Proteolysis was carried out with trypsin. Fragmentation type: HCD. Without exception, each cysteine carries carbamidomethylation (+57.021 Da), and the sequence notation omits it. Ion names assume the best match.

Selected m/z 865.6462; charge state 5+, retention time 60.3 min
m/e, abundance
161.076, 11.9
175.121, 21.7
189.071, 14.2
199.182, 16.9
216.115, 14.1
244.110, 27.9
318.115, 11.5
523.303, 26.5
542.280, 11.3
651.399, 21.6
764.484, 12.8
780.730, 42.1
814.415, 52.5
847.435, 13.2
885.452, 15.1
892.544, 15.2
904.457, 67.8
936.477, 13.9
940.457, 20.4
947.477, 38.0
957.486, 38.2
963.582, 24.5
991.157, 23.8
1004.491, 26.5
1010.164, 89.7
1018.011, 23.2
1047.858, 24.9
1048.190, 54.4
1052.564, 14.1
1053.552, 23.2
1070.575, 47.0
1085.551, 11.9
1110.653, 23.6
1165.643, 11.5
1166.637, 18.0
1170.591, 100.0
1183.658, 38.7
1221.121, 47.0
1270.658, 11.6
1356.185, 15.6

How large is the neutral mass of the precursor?
4323.195 Da, the result of (m/z minus 1.00728) times 5.

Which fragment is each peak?
175.121 = y1 +R; 523.303 = y4 +GYK; 651.399 = y5 +K; 764.484 = y6 +I; 892.544 = y7 +Q; 963.582 = y8 +A; 1110.653 = y9 +F; 936.477 = y15++; 1018.011 = y16++ +Y; 1170.591 = y19++ +PAH; 780.730 = y19+++; 1221.121 = y20++ +T; 814.415 = y20+++; 1270.658 = y21++ +V; 847.435 = y21+++; 885.452 = y22+++ +N; 1356.185 = y23++ +G; 904.457 = y23+++; 947.477 = y24+++ +E; 991.157 = y25+++ +M; 1010.164 = y26+++ +G; 1047.858 = y27+++ +I; 1085.551 = y28+++ +L; 244.110 = b2 +GW; 542.280 = b5 +GQL; 957.486 = b9; 1070.575 = b10 +L; 1183.658 = b11 +L; 940.457 = b9-NH3; 1052.564 = b10-H2O; 1053.552 = b10-NH3; 1165.643 = b11-H2O; 1166.637 = b11-NH3; 216.115 = a2; 161.076 = int. GM-CO; 189.071 = int. GM; 318.115 = int. GME; 1048.190 = y27+++ 13C

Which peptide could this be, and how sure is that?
{"GWGQLTSNLLLIGMEGNVTPAHYDEQQNFFAQIKGYKR": 0.99}

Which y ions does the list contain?
y1, y4, y5, y6, y7, y8, y9, y15, y16, y19, y20, y21, y22, y23, y24, y25, y26, y27 and y28.

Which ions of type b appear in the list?
b2, b5, b9, b10 and b11.

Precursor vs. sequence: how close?
Expected m/z 865.6380; deviation +9.5 ppm.

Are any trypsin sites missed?
After K34 and K37; 2 in total.